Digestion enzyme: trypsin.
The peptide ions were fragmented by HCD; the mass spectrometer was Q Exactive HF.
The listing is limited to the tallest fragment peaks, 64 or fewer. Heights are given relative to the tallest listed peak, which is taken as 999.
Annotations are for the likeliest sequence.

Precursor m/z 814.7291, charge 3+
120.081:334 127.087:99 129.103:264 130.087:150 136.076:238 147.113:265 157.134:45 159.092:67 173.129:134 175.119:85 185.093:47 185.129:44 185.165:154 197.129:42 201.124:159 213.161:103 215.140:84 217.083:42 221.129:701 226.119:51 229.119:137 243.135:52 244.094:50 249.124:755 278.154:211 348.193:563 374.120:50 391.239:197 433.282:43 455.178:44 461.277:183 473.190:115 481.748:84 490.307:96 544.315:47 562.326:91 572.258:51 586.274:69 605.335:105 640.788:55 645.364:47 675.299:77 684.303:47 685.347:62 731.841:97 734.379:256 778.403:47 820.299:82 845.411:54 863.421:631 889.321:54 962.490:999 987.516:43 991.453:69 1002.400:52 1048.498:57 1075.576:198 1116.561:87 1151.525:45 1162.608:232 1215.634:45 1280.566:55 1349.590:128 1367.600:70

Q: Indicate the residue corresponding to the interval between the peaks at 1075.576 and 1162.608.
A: The gap equals 87.032 and corresponds to serine (S), which has a residue mass of 87.032.

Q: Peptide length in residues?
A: It contains 22 residues.

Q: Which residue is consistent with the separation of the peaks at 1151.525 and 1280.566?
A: The residue mass of glutamate (E) is 129.043, which matches the gap of 129.041.

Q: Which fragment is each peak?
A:
- y1 +K, 147.113
- y2 +M, 278.154
- y3 +L, 391.239
- y4 +V, 490.307
- y5 +D, 605.335
- y6 +E, 734.379
- y7 +E, 863.421
- y8 +V, 962.490
- y8 2+, 481.748
- y9 +I, 1075.576
- y10 +S, 1162.608
- y18 2+, 991.453
- b2 +TF, 249.124
- b3 +V, 348.193
- b4 +I, 461.277
- b5 +T, 562.326
- b7 +TD, 778.403
- b11, 1151.525
- b12 +E, 1280.566
- b13 +S, 1367.600
- y1-H2O, 129.103
- y1-NH3, 130.087
- y7-H2O, 845.411
- b5-H2O, 544.315
- b6-H2O, 645.364
- b13-H2O, 1349.590
- a2, 221.129
- a4, 433.282
- internal SI-CO, 173.129
- internal VI-CO, 185.165
- internal IT-H2O, 197.129
- internal SI, 201.124
- internal VI, 213.161
- internal IT, 215.140
- internal TD, 217.083
- internal VE, 229.119
- internal NE, 244.094
- internal EED, 374.120
- internal VEED, 473.190
- immonium F, 120.081

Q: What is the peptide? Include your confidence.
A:
  TFVITTDSDGNESIVEEDVLMK: secure, 99%